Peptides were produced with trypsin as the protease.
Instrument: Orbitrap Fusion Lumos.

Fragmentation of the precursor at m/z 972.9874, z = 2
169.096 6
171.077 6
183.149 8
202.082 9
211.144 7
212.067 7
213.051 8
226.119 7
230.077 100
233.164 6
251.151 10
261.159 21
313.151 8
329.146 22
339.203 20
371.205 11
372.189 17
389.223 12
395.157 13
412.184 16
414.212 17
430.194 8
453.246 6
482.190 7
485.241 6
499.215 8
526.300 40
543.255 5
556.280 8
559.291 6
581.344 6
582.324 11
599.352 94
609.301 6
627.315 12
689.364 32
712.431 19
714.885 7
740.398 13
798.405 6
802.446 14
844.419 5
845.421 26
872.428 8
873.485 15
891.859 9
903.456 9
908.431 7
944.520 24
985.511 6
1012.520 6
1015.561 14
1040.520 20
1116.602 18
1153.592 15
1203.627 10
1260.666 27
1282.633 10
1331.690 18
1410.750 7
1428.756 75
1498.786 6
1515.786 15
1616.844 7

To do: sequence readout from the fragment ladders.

The neutral mass calculated from the precursor m/z 972.9874 and charge 2+ is 1943.960 Da.

Stepping through the y ions from the C-terminus, beginning from water plus a proton (19.018):
y? 526.300: +507.282 = a gap, not read here
y? 689.364: +163.064 = Y
y? 802.446: +113.082 = L/I
y? 873.485: +71.039 = A
y? 944.520: +71.035 = A
y? 1015.561: +71.041 = A
y? 1116.602: +101.041 = T
y? 1203.627: +87.025 = S
y? 1260.666: +57.039 = G
y? 1331.690: +71.024 = A
y? 1428.756: +97.066 = P
y? 1515.786: +87.030 = S
y? 1616.844: +101.058 = T
What is left from the last y ion to MH+: 328.12 = a gap, not read here

With a proton (1.007) as the starting point, the b ladder from the N-terminus reads:
b2 230.077: +229.070 = a gap that fits D + N (order open)
b3 329.146: +99.069 = V
b4 430.194: +101.048 = T

Putting the steps together: <229.070>VTSPAGSTAAALY<507.282>. This is not a full sequence. L = Leu or Ile.

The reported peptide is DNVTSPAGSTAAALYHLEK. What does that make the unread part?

- DN: calculated 229.070, observed 229.070
- HLEK: calculated 507.281, observed 507.282
The whole peptide comes to 1943.959 Da, against 1943.960 measured.

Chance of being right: 99%
Peak assignments:
a2 202.082
b2-H2O 212.067
b2-NH3 213.051
PAG internal 226.119
b2 230.077
HL internal 251.151
SPAG internal 313.151
b3 329.146
b4-H2O 412.184
LYH internal 414.212
b4 430.194
b5-H2O 499.215
y4 526.300
YHLE internal 543.255
y5 689.364
y14^2 714.885
y6 802.446
y7 873.485
y8 944.520
y9 1015.561
y10 1116.602
y11 1203.627
y12 1260.666
y13 1331.690
y14-H2O 1410.750
y14 1428.756
y15 1515.786
y16 1616.844